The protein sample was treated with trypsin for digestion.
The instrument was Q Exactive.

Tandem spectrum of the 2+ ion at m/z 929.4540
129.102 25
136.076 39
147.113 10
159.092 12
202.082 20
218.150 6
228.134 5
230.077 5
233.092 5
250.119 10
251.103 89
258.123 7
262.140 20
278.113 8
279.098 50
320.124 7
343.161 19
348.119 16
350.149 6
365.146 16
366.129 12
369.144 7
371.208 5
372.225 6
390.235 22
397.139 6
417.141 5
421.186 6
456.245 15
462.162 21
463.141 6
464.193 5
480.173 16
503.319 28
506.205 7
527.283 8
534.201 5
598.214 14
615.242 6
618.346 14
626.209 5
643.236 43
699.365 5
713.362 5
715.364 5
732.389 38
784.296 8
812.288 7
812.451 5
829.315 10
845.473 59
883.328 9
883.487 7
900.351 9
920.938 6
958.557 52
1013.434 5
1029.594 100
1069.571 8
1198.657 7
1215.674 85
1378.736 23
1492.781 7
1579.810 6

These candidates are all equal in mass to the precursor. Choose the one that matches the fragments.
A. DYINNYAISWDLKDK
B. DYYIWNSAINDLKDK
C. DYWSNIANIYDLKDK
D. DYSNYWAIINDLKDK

D - DYSNYWAIINDLKDK. The number of matched b and y ions is 7 for A, 10 for B, 7 for C and 20 for D.

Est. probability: 0.99
Fragment matches:
* 147.113 = y1
* 262.140 = y2
* 390.235 = y3
* 503.319 = y4
* 618.346 = y5
* 732.389 = y6
* 845.473 = y7
* 958.557 = y8
* 1029.594 = y9
* 1215.674 = y10
* 1378.736 = y11
* 1492.781 = y12
* 1579.810 = y13
* 279.098 = b2
* 366.129 = b3
* 480.173 = b4
* 643.236 = b5
* 829.315 = b6
* 900.351 = b7
* 1013.434 = b8
* 129.102 = y1-H2O
* 372.225 = y3-H2O
* 715.364 = y6-NH3
* 1198.657 = y10-NH3
* 348.119 = b3-H2O
* 462.162 = b4-H2O
* 463.141 = b4-NH3
* 626.209 = b5-NH3
* 812.288 = b6-NH3
* 883.328 = b7-NH3
* 251.103 = a2
* 615.242 = a5
* 920.938 = parent-NH3^2+
* 202.082 = internal SN
* 228.134 = internal IN
* 230.077 = internal ND
* 250.119 = internal NY-CO
* 258.123 = internal WA
* 278.113 = internal NY
* 343.161 = internal IND
* 350.149 = internal YW
* 365.146 = internal YSN
* 371.208 = internal WAI
* 421.186 = internal YWA
* 456.245 = internal IIND
* 464.193 = internal NYW
* 136.076 = imm. Y
* 159.092 = imm. W